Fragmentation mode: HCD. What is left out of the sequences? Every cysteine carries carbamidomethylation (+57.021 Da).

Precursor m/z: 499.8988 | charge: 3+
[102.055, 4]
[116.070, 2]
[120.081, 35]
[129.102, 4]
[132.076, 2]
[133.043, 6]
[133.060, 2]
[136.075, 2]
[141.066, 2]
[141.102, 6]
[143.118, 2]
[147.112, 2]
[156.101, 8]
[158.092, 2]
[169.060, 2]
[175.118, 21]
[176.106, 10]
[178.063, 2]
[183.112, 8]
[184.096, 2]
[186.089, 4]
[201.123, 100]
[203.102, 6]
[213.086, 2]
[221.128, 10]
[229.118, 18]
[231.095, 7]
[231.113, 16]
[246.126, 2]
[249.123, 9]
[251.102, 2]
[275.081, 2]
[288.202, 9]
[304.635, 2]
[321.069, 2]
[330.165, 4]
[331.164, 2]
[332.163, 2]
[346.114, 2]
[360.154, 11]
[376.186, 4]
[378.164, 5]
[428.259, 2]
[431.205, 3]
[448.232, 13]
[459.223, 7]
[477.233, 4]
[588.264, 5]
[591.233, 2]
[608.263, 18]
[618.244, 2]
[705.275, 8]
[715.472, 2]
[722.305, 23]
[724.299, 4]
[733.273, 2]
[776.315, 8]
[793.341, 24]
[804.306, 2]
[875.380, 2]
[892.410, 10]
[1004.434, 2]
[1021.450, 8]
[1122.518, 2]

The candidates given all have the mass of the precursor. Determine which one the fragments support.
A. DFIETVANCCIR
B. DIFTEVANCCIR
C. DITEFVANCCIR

Pick B, DIFTEVANCCIR.

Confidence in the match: 99%
Fragment assignments: {"102.055": "E immonium", "120.081": "F immonium", "133.043": "C(cam) immonium", "158.092": "y1-NH3", "175.118": "y1", "186.089": "int AN", "201.123": "a2", "203.102": "int TE-CO", "213.086": "int TE-H2O", "221.128": "int FT-CO", "229.118": "b2", "231.095": "int TE", "231.113": "int FT-H2O", "249.123": "int FT", "275.081": "int NC", "288.202": "y2", "304.635": "y4(2+)", "321.069": "int CC", "330.165": "int TEV", "346.114": "int ANC", "360.154": "int FTE-H2O", "376.186": "b3", "378.164": "int FTE", "431.205": "y3-NH3", "448.232": "y3", "459.223": "b4-H2O", "477.233": "b4", "588.264": "b5-H2O", "591.233": "y4-NH3", "608.263": "y4", "705.275": "y5-NH3", "722.305": "y5", "776.315": "y6-NH3", "793.341": "y6", "875.380": "y7-NH3", "892.410": "y7", "1004.434": "y8-NH3", "1021.450": "y8"}